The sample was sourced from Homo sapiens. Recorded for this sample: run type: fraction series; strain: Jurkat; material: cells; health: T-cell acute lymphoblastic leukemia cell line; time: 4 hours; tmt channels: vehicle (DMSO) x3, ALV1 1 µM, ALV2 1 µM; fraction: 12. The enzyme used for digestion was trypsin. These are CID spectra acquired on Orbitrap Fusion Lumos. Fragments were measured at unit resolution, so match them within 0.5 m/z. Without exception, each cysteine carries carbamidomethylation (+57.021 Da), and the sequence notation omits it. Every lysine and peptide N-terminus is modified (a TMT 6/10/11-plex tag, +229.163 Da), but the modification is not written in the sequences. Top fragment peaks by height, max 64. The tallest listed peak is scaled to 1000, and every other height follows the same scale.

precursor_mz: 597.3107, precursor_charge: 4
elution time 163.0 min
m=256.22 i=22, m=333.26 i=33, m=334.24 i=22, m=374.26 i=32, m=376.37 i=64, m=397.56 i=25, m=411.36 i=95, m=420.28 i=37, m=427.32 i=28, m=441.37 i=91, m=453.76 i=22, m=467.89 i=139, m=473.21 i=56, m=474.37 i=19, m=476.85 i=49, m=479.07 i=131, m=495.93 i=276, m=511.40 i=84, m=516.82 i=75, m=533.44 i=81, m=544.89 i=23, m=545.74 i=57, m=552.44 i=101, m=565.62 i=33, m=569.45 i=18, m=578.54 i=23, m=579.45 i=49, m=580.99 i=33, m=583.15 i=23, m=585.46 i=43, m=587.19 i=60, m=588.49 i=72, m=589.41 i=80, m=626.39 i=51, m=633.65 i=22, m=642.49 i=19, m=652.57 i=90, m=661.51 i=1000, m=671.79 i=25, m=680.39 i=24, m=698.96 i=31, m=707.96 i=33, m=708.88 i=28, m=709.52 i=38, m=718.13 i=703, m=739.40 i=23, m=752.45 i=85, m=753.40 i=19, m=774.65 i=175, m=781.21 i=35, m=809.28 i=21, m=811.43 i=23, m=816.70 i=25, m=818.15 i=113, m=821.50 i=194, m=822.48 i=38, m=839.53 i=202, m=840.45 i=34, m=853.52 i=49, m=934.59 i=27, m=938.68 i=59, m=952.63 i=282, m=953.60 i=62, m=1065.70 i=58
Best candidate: IMDYSLLMSIHNIDHAQR (prob. 99%)
Modified residues: only the fixed ones | Formula: C101[13C]4H169N28[15N]O30S2 | Precursor mass error: +0.0 ppm | Share of listed intensity explained: 76% | Cleavages seen: 12 of 17 | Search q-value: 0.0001 | Measured neutral mass: 2385.214 Da
Peak assignments:
m=256.22 i=22 (y4++), m=333.26 i=33 (unknown), m=334.24 i=22 (unknown), m=374.26 i=32 (y3), m=376.37 i=64 (unknown), m=397.56 i=25 (unknown), m=411.36 i=95 (unknown), m=420.28 i=37 (unknown), m=427.32 i=28 (y7++), m=441.37 i=91 (y11+++), m=453.76 i=22 (unknown), m=467.89 i=139 (unknown), m=473.21 i=56 (unknown), m=474.37 i=19 (unknown), m=476.85 i=49 (unknown), m=479.07 i=131 (y12+++), m=495.93 i=276 (y8++), m=511.40 i=84 (y4), m=516.82 i=75 (unknown), m=533.44 i=81 (b7++), m=544.89 i=23 (unknown), m=545.74 i=57 (unknown), m=552.44 i=101 (y9++), m=565.62 i=33 (unknown), m=569.45 i=18 (unknown), m=578.54 i=23 (unknown), m=579.45 i=49 (unknown), m=580.99 i=33 (unknown), m=583.15 i=23 (unknown), m=585.46 i=43 (unknown), m=587.19 i=60 (unknown), m=588.49 i=72 (unknown), m=589.41 i=80 (b3), m=626.39 i=51 (y5), m=633.65 i=22 (unknown), m=642.49 i=19 (unknown), m=652.57 i=90 (y11-H2O++), m=661.51 i=1000 (y11++), m=671.79 i=25 (unknown), m=680.39 i=24 (unknown), m=698.96 i=31 (b10++), m=707.96 i=33 (unknown), m=708.88 i=28 (unknown), m=709.52 i=38 (unknown), m=718.13 i=703 (y12++), m=739.40 i=23 (y6), m=752.45 i=85 (b4), m=753.40 i=19 (b4 iso1), m=774.65 i=175 (y13++), m=781.21 i=35 (unknown), m=809.28 i=21 (unknown), m=811.43 i=23 (unknown), m=816.70 i=25 (unknown), m=818.15 i=113 (y14++), m=821.50 i=194 (b5-H2O), m=822.48 i=38 (b5-H2O iso1), m=839.53 i=202 (b5), m=840.45 i=34 (b5 iso1), m=853.52 i=49 (y7), m=934.59 i=27 (b6-H2O), m=938.68 i=59 (b14++), m=952.63 i=282 (b6), m=953.60 i=62 (b6 iso1), m=1065.70 i=58 (b7)